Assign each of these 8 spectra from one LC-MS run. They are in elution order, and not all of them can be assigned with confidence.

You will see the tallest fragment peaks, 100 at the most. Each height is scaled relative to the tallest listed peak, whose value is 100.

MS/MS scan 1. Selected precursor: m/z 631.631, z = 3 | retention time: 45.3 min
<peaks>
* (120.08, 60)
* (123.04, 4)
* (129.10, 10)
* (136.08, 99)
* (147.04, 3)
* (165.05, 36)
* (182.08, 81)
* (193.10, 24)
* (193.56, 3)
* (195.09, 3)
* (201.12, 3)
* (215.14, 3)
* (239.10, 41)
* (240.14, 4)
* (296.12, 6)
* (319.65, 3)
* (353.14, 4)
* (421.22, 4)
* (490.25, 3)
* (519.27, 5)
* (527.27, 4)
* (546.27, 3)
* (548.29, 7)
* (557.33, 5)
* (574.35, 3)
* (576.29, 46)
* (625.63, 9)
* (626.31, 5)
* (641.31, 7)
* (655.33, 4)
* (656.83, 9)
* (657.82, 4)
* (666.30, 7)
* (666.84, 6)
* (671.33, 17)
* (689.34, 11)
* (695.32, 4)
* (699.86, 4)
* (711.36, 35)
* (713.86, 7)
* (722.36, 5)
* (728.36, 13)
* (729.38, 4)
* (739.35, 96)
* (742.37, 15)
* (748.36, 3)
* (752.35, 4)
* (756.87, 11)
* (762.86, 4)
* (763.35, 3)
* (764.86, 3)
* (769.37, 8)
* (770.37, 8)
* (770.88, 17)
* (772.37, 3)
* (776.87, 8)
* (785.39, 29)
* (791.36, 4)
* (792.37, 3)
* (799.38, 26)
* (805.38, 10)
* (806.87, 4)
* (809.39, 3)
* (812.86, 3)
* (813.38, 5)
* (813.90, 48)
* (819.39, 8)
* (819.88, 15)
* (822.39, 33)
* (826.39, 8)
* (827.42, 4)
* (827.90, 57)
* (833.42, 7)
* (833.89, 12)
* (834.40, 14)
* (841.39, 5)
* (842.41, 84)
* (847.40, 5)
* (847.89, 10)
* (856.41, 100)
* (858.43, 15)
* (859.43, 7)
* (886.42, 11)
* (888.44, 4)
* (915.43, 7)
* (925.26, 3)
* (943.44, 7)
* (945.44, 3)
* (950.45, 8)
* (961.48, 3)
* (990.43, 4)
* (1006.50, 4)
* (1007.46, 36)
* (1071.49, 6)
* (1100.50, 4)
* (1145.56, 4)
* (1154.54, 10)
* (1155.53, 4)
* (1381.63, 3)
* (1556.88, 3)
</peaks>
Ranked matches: no confident match
Measured neutral mass: 1891.871 Da

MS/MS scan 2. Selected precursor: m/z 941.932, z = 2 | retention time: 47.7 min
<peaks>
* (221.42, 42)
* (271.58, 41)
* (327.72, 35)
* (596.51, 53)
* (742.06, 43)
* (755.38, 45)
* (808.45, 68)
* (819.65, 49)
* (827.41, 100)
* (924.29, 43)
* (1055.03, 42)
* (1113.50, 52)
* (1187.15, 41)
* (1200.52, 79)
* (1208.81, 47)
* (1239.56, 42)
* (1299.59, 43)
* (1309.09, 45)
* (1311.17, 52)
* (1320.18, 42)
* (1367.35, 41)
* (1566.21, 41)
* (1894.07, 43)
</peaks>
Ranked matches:
  ASYYVVSGNDPANGEPSR	0.60
Measured neutral mass: 1881.849 Da
Fragment ions: {"b8": 827.41, "y12": 1200.52, "y11": 1113.50, "y13": 1299.59}

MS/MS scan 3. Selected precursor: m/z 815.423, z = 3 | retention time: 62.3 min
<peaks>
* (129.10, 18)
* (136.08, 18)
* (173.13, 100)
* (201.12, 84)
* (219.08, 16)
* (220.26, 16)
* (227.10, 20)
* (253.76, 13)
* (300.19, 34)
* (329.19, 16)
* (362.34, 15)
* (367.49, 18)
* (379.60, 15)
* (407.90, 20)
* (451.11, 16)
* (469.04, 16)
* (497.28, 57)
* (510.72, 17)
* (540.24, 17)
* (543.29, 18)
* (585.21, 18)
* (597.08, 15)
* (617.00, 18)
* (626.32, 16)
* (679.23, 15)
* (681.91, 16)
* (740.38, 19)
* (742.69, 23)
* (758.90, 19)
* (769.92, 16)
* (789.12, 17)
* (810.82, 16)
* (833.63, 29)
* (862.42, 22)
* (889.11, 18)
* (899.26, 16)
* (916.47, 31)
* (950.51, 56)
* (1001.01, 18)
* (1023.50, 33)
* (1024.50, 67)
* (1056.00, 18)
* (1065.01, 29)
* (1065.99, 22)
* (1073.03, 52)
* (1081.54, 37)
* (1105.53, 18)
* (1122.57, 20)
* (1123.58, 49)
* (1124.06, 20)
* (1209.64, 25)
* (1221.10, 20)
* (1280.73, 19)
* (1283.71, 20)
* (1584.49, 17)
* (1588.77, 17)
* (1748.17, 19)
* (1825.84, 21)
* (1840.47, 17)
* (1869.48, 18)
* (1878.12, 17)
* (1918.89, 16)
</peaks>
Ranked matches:
  SIVVTNYEESIKMPINEPAPGR	0.99
PTMs: none
Calculated monoisotopic mass: 2443.2417 Da
From protein: 4-hydroxyphenylpyruvate dioxygenase (Hpd, P49429)
Position in protein: 226-247
Protein's organism: Mus musculus
Measured neutral mass: 2443.247 Da
Fragment ions: {"a2": 173.13, "b2": 201.12, "y5": 497.28, "y9": 950.51, "y19^2": 1073.03, "y10": 1081.54, "b3": 300.19, "y18^2": 1023.50, "y11": 1209.64, "y20^2": 1122.57, "imm(Y)": 136.08, "y6": 626.32, "y3": 329.19}

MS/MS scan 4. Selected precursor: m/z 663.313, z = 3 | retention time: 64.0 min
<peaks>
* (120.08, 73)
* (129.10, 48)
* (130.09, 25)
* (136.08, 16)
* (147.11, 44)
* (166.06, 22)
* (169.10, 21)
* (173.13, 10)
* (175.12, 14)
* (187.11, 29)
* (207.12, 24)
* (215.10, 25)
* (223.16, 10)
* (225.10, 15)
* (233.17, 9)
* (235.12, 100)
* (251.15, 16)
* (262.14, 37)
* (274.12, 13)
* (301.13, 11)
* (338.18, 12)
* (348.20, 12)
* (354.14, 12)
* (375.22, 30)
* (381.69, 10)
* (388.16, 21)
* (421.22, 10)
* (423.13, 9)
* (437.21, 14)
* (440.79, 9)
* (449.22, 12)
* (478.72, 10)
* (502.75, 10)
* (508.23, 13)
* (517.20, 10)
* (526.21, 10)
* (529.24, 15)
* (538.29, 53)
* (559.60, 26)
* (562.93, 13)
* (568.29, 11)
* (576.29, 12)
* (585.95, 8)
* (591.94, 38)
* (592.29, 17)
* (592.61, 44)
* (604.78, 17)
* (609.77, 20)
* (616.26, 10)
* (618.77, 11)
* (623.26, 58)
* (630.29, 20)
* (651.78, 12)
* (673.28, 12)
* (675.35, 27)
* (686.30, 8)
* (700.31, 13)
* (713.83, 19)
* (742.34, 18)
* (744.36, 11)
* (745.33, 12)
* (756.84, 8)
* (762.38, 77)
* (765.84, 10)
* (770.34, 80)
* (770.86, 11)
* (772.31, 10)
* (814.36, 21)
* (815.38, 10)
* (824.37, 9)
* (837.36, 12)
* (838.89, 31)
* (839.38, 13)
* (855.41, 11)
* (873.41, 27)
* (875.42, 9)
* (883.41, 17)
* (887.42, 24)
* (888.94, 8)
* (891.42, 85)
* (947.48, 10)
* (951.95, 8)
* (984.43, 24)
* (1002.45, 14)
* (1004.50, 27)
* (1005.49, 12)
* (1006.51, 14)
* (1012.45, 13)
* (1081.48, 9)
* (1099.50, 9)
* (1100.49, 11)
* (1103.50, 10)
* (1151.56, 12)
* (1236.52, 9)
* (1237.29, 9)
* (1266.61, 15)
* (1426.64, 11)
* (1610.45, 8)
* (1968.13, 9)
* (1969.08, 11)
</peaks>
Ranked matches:
  VDPHLC(cam)DFLESHYLDK	0.99
PTMs: carbamidomethylation on C6
Calculated monoisotopic mass: 1986.9146 Da
From protein: Ferritin (Q3THE6)
Position in protein: 122-137
Protein's organism: Mus musculus
Measured neutral mass: 1986.917 Da
Fragment ions: {"internal PH": 235.12, "y7": 891.42, "y6": 762.38, "imm(F)": 120.08, "internal PHLC(cam)D": 623.26, "y4": 538.29, "y1-H2O": 129.10, "y1": 147.11, "y2": 262.14, "y13^2": 838.89, "y3": 375.22, "a2": 187.11, "y7-H2O": 873.41, "y5": 675.35, "y8": 1004.50, "y13^3": 559.60, "y1-NH3": 130.09, "b2": 215.10, "internal PH-CO": 207.12, "b8": 984.43, "y14^2": 887.42, "internal SHY": 388.16, "y15^3": 630.29, "y11^2": 713.83, "b10-H2O^2": 604.78, "internal HL": 251.15, "imm(Y)": 136.08, "y10": 1266.61, "internal SH": 225.10, "internal HYLD": 529.24, "y7-H2O^2": 437.21, "internal LC(cam)": 274.12, "internal ESH": 354.14, "y9^2": 576.29, "y9": 1151.56, "y5^2": 338.18, "b7": 837.36, "b4": 449.22, "internal PHL": 348.20, "internal HY": 301.13, "y6-H2O": 744.36, "y11": 1426.64, "a4": 421.22, "internal HL-CO": 223.16, "internal HLC(cam)D": 526.21, "y8^2": 502.75, "y6^2": 381.69, "internal ESHY": 517.20, "internal C(cam)DF": 423.13}

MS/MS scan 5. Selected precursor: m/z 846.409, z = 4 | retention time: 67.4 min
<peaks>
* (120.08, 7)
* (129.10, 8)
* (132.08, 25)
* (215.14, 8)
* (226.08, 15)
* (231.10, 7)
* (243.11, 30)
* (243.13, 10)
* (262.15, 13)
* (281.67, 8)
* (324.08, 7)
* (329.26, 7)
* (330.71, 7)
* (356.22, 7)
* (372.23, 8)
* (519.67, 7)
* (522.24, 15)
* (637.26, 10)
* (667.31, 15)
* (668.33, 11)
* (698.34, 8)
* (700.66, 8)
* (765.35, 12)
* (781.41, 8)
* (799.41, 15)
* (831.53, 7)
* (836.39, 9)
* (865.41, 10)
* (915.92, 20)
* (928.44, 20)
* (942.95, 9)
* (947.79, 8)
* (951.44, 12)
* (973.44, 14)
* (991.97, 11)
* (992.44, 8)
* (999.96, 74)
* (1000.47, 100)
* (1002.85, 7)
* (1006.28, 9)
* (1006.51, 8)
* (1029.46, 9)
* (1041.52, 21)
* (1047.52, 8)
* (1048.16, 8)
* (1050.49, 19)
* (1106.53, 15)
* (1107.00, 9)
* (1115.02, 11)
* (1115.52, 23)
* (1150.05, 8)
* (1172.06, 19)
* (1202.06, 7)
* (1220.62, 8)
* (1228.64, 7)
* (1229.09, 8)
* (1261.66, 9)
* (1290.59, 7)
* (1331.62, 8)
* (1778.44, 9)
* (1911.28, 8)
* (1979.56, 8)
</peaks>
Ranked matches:
  NQPGSTLTEILETPATEQQELEHAKDMESR	0.99
PTMs: none
Calculated monoisotopic mass: 3381.5994 Da
From protein: IQ motif containing GTPase activating protein 2 (Iqgap2, B9EKK3)
Position in protein: 1313-1342
Protein's organism: Mus musculus
Measured neutral mass: 3381.607 Da
Fragment ions: {"y17^2 13C": 1000.47, "y17^2": 999.96, "b2": 243.11, "y19^2 13C": 1115.52, "b10": 1041.52, "y15^2": 915.92, "b9": 928.44, "y18^2": 1050.49, "y4": 522.24, "b2-NH3": 226.08, "y8": 973.44, "y2": 262.15, "y6": 765.35, "y16^2": 951.44, "y19^2": 1115.02, "y14^2": 865.41, "y5": 637.26, "y7": 836.39, "b7": 698.34, "y28^3": 1047.52, "y18^3": 700.66, "internal EIL": 356.22}

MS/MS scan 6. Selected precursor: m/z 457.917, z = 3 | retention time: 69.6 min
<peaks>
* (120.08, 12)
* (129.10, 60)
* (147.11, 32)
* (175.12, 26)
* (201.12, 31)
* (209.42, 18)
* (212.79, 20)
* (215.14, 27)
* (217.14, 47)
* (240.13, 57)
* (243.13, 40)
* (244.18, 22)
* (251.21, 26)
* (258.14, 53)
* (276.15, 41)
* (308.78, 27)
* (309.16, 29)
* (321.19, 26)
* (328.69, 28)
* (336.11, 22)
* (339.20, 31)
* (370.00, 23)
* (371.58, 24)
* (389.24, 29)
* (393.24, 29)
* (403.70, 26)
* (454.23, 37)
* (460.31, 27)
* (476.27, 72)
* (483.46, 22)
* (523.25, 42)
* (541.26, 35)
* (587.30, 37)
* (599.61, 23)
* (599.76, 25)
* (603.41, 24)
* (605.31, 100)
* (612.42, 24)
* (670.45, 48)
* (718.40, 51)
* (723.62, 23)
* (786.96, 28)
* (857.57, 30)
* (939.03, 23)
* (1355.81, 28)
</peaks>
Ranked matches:
  (pyro)-QKVDSLLESLEK	0.99
PTMs: cyclisation to pyroglutamate on the N-terminus
Calculated monoisotopic mass: 1370.7293 Da
From protein: Heterogeneous nuclear ribonucleoproteins C1/C2 (Hnrnpc, Q9Z204)
Position in protein: 206-217
Protein's organism: Mus musculus
Measured neutral mass: 1370.729 Da
Fragment ions: {"y5": 605.31, "y4": 476.27, "y1-H2O": 129.10, "b2": 240.13, "y2-H2O": 258.14, "y6": 718.40, "b5-H2O": 523.25, "y2": 276.15, "internal LE": 243.13, "b4": 454.23, "y5-H2O": 587.30, "b5": 541.26, "y1": 147.11, "b3": 339.20, "internal SL": 201.12, "y3": 389.24, "internal LE-CO": 215.14, "b3-H2O": 321.19}

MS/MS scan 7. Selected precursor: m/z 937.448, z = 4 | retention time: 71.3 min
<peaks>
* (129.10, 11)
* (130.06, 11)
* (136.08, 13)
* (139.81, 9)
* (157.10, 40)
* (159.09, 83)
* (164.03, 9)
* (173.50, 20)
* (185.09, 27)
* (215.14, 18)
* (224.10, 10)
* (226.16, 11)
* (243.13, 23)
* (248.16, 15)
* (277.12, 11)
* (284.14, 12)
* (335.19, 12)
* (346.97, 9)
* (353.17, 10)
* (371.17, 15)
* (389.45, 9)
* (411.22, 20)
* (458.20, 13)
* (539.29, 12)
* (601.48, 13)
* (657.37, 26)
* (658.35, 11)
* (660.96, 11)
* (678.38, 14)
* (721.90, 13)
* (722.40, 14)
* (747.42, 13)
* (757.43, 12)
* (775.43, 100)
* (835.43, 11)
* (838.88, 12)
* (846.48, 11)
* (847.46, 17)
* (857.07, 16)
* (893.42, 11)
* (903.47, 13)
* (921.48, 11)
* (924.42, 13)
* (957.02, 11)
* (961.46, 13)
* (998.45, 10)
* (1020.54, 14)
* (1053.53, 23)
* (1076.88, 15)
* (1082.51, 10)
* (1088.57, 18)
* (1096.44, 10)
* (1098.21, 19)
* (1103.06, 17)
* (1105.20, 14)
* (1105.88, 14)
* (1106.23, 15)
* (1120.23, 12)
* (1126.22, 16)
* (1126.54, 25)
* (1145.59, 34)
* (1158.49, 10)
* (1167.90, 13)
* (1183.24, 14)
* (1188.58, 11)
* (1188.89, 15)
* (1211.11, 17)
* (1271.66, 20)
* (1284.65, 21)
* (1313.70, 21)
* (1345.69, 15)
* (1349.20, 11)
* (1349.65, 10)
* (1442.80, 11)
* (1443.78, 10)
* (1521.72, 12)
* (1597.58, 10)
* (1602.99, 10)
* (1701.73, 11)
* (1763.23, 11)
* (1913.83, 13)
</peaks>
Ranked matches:
  SPWSMDENLM(ox)HISYEAGILENPKNQAPPGLYTK	0.55
  SPWSM(ox)DENLMHISYEAGILENPKNQAPPGLYTK	0.35
The fragments leave the site open.
From protein: Argininosuccinate synthase (Ass1, P16460)
Position in protein: 177-209
Protein's organism: Mus musculus
Measured neutral mass: 3745.763 Da
Fragment ions, assuming the first: {"y7": 775.43, "imm(W)": 159.09, "a2": 157.10, "y21^2": 1145.59, "b2": 185.09, "y12^2": 657.37, "y28^3": 1053.53, "y12": 1313.70, "y3": 411.22, "y10": 1088.57, "y30^3": 1126.22, "b3": 371.17, "y2": 248.16, "y19^2": 1020.54, "y6": 678.38, "b4": 458.20, "imm(Y)": 136.08, "y7-H2O": 757.43, "internal PKNQA": 539.29, "y8": 846.48, "y1-H2O": 129.10}

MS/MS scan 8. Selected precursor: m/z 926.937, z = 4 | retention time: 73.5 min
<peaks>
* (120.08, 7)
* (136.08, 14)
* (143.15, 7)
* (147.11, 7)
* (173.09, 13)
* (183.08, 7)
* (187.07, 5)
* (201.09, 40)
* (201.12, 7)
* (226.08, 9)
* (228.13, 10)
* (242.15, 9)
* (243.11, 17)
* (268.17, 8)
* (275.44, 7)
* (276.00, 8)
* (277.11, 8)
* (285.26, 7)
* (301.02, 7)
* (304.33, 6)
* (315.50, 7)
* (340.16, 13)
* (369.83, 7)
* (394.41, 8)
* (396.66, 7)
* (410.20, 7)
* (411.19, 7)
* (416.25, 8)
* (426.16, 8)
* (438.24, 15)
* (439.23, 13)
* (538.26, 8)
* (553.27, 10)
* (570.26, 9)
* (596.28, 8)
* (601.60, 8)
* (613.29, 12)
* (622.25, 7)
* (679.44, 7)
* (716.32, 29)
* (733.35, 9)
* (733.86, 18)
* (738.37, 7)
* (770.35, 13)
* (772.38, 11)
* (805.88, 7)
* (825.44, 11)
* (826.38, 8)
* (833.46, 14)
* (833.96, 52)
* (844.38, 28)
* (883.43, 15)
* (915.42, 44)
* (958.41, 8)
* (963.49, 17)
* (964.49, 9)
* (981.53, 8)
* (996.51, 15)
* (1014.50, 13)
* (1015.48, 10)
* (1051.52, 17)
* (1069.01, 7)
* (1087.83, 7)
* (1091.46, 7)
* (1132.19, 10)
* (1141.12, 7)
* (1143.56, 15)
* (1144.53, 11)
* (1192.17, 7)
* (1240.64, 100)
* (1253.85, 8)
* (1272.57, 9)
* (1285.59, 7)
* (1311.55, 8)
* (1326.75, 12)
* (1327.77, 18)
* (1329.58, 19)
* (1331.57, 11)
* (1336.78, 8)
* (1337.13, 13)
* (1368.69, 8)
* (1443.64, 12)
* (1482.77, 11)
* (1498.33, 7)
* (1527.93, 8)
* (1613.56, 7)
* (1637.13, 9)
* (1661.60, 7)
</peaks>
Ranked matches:
  EAINQGM(ox)DEELERDEKVFLLGEEVAQYDGAYK	0.90
PTMs: oxidation on M7
Calculated monoisotopic mass: 3703.7200 Da
From protein: Pyruvate dehydrogenase E1 component subunit beta, mitochondrial (Pdhb, Q9D051)
Position in protein: 37-68
Protein's organism: Mus musculus
Measured neutral mass: 3703.719 Da
Fragment ions: {"y8": 915.42, "b2": 201.09, "y6": 716.32, "y7": 844.38, "y12": 1329.58, "b27^3": 1051.52, "y4": 438.24, "imm(Y)": 136.08, "b23-H2O^2": 1337.13, "y9": 1014.50, "a2": 173.09, "b6": 613.29, "y5": 553.27, "y11": 1272.57, "b6-NH3": 596.28, "b5-H2O": 538.26, "y7-H2O": 826.38, "b4-NH3": 411.19, "b4-H2O": 410.20, "imm(F)": 120.08, "b2-H2O": 183.08, "y1": 147.11}
Probably mixed in: AVAENQPFLIEAMTYR, charge 2, m/z 926.97; its peaks: b3 242.15, y3 439.23, y6 770.35, y7 883.43, y8 996.51, y10 1240.64, y11 1368.69

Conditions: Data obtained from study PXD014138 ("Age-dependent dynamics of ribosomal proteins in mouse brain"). Biological source: Mus musculus. Ribosome-enriched fractions briefly run into 1D SDS gel, reduced (DTT), alkylated (iodoacetamide), in-gel trypsin digested; nano-LC on 500 mm x 75 µm C18 column (Ultimate 3000) with Orbitrap Fusion, DDA and DIA acquisition. The sample: strain: CD-1 IGS. Digestion was done with trypsin. Instrument for these spectra: Orbitrap Fusion.